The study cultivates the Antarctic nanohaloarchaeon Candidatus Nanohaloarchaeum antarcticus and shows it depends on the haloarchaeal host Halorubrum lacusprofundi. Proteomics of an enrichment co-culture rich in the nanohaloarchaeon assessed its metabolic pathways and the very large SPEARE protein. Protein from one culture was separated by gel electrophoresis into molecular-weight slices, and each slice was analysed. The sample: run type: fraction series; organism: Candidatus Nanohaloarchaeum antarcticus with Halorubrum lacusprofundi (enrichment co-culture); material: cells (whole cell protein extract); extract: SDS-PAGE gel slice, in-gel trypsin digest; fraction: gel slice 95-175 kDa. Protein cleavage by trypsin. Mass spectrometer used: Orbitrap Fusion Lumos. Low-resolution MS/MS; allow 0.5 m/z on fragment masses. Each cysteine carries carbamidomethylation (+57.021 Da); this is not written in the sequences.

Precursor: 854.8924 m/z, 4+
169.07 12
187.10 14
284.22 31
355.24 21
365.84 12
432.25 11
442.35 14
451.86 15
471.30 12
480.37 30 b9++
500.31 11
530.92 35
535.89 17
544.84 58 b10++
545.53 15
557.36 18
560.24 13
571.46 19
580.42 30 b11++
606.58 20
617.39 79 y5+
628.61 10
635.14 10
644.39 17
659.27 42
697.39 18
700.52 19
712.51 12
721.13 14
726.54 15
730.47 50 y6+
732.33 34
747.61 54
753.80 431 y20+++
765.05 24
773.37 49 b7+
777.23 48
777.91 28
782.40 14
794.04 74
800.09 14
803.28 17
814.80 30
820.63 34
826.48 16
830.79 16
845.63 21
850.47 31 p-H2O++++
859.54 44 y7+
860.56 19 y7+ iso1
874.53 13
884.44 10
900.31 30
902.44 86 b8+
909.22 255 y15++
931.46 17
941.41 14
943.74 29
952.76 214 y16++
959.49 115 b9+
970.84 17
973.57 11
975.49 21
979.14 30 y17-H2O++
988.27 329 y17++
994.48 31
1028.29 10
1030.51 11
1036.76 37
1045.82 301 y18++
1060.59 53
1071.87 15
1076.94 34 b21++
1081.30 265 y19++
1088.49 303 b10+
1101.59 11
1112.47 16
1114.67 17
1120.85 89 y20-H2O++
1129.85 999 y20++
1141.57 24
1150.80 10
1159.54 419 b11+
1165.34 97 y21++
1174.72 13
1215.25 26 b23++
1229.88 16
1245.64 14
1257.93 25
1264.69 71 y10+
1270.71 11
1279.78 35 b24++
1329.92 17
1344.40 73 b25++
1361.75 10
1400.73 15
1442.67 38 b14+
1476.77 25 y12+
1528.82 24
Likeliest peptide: LDRDGSEEGEAPADASPSRPDFEEEIGKQER
Probability correct: 0.99
PTMs: none | Chemical formula: C140H218N42O58 | Calculated mass: 3415.5400 Da | Precursor error: +0.1 ppm | Share of listed intensity explained: 77% | Bonds covered: 16 of 30 | Precursor neutral mass: 3415.540 Da | Order not shown by the fragments: L1-E7, P17-R19, P20-D21, F22-E23, G27-R31